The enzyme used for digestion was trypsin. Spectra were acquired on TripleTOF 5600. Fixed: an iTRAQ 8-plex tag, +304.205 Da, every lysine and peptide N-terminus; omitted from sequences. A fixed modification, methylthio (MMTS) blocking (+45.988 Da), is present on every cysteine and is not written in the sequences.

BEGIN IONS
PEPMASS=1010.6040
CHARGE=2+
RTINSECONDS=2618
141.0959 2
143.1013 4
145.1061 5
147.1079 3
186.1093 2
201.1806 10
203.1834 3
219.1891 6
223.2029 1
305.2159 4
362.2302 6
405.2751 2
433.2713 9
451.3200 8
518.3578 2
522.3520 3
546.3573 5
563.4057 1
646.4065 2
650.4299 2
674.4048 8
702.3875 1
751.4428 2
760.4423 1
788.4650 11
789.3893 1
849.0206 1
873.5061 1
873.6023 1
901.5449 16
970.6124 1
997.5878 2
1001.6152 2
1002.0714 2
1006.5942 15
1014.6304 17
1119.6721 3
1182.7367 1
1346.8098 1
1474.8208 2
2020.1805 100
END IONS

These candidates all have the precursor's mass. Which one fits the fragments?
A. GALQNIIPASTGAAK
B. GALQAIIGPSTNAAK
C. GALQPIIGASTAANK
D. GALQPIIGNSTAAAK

A, GALQNIIPASTGAAK.

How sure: almost certain
Peak annotations:
451.3200  y1 +K
522.3520  y2 +A
1006.5942  y8
1119.6721  y9 +I
1346.8098  y11 +NI
362.2302  b1 +G
433.2713  b2 +A
546.3573  b3 +L
674.4048  b4 +Q
788.4650  b5 +N
901.5449  b6 +I
1014.6304  b7 +I
1182.7367  b9 +PA
997.5878  b7-NH3
405.2751  a2
518.3578  a3
1001.6152  p-H2O(2+)
1002.0714  p-NH3(2+)
305.2159  whole tag